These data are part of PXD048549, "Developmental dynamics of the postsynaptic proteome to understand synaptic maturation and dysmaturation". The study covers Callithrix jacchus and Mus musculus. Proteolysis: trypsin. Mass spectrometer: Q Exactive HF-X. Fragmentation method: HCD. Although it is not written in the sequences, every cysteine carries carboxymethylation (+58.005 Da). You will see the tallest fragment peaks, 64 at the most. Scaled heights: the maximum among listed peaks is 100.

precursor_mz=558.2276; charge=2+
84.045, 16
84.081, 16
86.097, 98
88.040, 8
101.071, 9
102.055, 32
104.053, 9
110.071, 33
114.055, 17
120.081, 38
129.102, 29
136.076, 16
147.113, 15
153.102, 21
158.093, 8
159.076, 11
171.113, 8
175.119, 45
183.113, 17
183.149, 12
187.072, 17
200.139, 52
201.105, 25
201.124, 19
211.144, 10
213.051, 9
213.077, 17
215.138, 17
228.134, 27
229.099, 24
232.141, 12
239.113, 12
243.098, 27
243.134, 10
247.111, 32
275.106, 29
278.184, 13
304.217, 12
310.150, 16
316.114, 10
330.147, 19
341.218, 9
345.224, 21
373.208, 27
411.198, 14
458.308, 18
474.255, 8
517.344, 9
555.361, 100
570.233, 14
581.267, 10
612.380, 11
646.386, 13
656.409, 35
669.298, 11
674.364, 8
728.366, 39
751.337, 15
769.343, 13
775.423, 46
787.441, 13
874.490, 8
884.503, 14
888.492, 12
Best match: GEEMVFSCR
Confidence: 90%
Modifications: only the fixed ones
Molecular formula: C45H70N12O17S2
Theoretical neutral mass: 1114.4423 Da
Mass error: -1.5 ppm
Share of listed intensity explained: 16%
Cleavages seen: 5 of 8
Protein match: Neural cell adhesion molecule 2 (NCAM2, A0A5F4WH69)
Species: Callithrix jacchus
Peak annotations:
* 84.05 = immonium E-H2O
* 102.06 = immonium E
* 104.05 = immonium M
* 120.08 = immonium F
* 158.09 = y1-NH3
* 159.08 = a2
* 175.12 = y1
* 187.07 = b2
* 316.11 = b3
* 570.23 = y4
* 669.30 = y5
Likely interfering peptide: ATHTTSSTPMTPLLGR (3+, m/z 557.62): y2 232.14, b3 310.15, y3 345.22, b4 411.20, y4 458.31, y5 555.36, y6 656.41, y8 884.50